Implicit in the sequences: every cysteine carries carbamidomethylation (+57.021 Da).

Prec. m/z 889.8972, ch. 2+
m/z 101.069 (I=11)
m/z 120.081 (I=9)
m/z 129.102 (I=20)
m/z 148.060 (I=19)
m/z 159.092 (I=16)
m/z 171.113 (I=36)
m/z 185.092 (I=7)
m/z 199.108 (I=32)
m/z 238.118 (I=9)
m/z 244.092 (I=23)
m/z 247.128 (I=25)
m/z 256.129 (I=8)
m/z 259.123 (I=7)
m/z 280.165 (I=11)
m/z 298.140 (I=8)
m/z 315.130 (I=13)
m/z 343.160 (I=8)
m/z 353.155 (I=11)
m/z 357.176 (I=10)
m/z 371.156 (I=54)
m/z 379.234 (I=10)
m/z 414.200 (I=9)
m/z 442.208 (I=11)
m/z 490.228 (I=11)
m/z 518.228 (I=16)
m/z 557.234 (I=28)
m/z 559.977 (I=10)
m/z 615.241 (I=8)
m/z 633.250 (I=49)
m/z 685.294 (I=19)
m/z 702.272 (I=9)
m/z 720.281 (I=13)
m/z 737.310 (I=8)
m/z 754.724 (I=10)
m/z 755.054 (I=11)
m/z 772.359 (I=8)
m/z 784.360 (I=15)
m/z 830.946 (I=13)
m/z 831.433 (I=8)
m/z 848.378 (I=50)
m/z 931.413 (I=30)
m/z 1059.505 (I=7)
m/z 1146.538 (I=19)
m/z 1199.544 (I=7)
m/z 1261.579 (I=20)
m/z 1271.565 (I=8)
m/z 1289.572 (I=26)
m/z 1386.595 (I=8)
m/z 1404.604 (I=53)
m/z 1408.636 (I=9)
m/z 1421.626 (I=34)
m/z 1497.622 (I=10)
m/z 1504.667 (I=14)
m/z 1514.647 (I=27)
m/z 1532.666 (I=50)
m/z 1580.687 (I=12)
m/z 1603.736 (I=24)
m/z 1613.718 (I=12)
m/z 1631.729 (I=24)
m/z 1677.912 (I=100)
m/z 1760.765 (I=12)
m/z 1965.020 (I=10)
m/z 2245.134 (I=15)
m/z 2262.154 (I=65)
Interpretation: PTGDFDSKPSWADQVE (prob. 0.99)
Mods: none | Molecular formula: C78H111N19O29 | Monoisotopic mass: 1777.7795 Da | Matched intensity: 68% | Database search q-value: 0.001 | Protein's organism: Mus musculus
Assignments: 148.060 is y1, 247.128 is y2, 931.413 is y8, 1059.505 is y9, 1146.538 is y10, 1261.579 is y11, 1408.636 is y12, 1580.687 is y14, 199.108 is b2, 256.129 is b3, 371.156 is b4, 518.228 is b5, 633.250 is b6, 720.281 is b7, 848.378 is b8, 1289.572 is b12, 1404.604 is b13, 1532.666 is b14, 1631.729 is b15, 357.176 is y3-H2O, 238.118 is b3-H2O, 615.241 is b6-H2O, 702.272 is b7-H2O, 1271.565 is b12-H2O, 1386.595 is b13-H2O, 1514.647 is b14-H2O, 1613.718 is b15-H2O, 171.113 is a2, 343.160 is a4, 490.228 is a5, 1504.667 is a14, 1603.736 is a15, 185.092 is int(PS), 244.092 is int(DQ), 315.130 is int(ADQ), 414.200 is int(ADQV), 442.208 is int(PSWA), 557.234 is int(PSWAD), 685.294 is int(PSWADQ), 101.069 is imm(Q), 120.081 is imm(F), 159.092 is imm(W)

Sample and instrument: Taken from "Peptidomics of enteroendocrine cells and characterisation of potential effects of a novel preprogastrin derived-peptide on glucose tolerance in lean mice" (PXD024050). Sample: Mus musculus. Digestion enzyme: none used. Instrument for these spectra: Q Exactive.